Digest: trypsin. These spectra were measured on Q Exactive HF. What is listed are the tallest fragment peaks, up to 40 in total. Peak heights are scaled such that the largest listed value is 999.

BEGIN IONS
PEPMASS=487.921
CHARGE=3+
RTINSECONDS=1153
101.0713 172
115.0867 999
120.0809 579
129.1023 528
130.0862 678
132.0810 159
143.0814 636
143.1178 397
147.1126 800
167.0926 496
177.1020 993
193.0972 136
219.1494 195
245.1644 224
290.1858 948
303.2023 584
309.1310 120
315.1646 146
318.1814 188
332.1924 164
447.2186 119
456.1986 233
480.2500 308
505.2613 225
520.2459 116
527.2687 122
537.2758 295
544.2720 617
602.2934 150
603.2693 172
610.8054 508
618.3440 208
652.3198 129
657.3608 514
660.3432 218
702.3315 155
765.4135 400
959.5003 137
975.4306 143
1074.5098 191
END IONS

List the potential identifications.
{"AAVFNH[Carbamidomethyl]FISDGVK": "strong"}

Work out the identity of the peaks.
{"a2": 115.09, "F immonium": 120.08, "y1-H2O": 129.10, "y1-NH3": 130.09, "b2": 143.08, "y1": 147.11, "y3": 303.20, "int(NH[Carbamidomethyl])": 309.13, "int(AVF)": 318.18, "int(FNH[Carbamidomethyl])": 456.20, "y8^2+": 480.25, "y5": 505.26, "y9^2+": 537.28, "y10-NH3^2+": 602.29, "int(FNH[Carbamidomethyl]F)": 603.27, "y10^2+": 610.81, "y6": 618.34, "y11^2+": 660.34, "y7": 765.41, "y8": 959.50}

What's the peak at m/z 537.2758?
At m/z 537.2758 the ion is y9^2+, which denotes the last 9 residues (NHFISDGVK), charge 2+.

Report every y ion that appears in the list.
y1, y3, y5, y6, y7, y8, y9, y10 and y11.

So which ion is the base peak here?
The ion a2 accounts for m/z 115.0867: the first 2 residues (AA), charge 1+, minus CO.